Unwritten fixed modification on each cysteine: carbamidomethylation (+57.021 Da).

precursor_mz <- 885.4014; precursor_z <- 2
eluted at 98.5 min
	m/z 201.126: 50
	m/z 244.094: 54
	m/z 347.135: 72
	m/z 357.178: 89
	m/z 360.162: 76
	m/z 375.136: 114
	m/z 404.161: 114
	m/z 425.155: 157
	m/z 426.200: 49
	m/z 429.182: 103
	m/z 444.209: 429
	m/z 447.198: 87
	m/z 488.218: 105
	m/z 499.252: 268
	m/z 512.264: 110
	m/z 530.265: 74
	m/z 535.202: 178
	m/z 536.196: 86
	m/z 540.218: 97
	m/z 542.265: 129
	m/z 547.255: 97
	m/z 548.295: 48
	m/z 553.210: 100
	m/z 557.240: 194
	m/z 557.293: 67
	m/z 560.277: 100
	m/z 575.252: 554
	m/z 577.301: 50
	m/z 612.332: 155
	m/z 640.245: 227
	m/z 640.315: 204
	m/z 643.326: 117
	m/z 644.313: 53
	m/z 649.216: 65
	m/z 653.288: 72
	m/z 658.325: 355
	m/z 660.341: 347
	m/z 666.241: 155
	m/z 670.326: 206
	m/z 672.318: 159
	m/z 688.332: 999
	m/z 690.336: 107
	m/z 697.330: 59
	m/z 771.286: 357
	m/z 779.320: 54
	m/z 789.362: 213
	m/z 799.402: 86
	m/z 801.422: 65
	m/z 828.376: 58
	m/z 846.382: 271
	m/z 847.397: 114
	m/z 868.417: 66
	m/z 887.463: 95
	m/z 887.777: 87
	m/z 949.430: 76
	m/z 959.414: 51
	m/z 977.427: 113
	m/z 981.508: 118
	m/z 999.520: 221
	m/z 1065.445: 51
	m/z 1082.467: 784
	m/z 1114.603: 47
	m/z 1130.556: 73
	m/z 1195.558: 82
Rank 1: SLQDMLPTIMSQMGMS (confidence 99%)
Mods: none
Mass error: +0.8 ppm
Intensity explained: 63%
Backbone bonds with an ion: 8 of 15
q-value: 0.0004
Cleavage: one end was not made by the enzyme
Fragment matches: 201.126 b2+ | 244.094 internal QD | 357.178 internal LQD | 360.162 internal DML | 375.136 internal QDM | 404.161 internal SQMG | 425.155 y4+ | 426.200 b4-H2O+ | 444.209 b4+ | 488.218 internal LQDM | 530.265 internal PTIMS | 535.202 y5-H2O+ | 547.255 a5+ | 553.210 y5+ | 557.240 b5-H2O+ | 575.252 b5+ | 640.245 y6+ | 658.325 internal PTIMSQ | 660.341 a6+ | 670.326 b6-H2O+ | 688.332 b6+ | 771.286 y7+ | 868.417 b8-H2O+ | 981.508 b9-H2O+ | 999.520 b9+ | 1065.445 y10-NH3+ | 1082.467 y10+ | 1130.556 b10+ | 1195.558 y11+

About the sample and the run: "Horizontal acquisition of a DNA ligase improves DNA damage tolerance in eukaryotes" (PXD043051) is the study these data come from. Species: Adineta vaga. Sample conditions: material: whole animal soluble protein extract. The protease used was trypsin. The instrument was timsTOF Pro.